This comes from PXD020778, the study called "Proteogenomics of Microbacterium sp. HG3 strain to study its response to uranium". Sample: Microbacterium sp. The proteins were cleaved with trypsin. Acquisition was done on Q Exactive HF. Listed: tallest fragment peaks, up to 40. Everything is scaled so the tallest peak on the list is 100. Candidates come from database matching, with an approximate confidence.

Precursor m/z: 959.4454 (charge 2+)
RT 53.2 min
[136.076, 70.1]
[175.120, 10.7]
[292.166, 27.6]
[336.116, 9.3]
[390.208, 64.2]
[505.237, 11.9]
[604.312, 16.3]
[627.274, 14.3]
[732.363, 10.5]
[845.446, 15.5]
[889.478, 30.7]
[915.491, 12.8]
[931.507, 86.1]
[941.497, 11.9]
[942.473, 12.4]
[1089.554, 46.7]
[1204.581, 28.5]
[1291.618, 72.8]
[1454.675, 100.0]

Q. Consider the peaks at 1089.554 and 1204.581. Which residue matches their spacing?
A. The gap is 115.027, which matches aspartate (D), residue mass 115.027.

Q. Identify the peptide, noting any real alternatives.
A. {"DGYKYSDAETAIVDGASR": "99%"}

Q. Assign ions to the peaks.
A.
imm(Y) 136.076
y1 175.120
YK internal 292.166
b3 336.116
y4 390.208
y5 505.237
y6 604.312
b5 627.274
y9 889.478
y11 1089.554
y12 1204.581
y13 1291.618
y14 1454.675

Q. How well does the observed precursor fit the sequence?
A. Compared with the calculated m/z (959.4449), the error amounts to +0.5 ppm.

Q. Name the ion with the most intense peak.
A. m/z 1454.675 is y14: the last 14 residues (YSDAETAIVDGASR), charge 1+.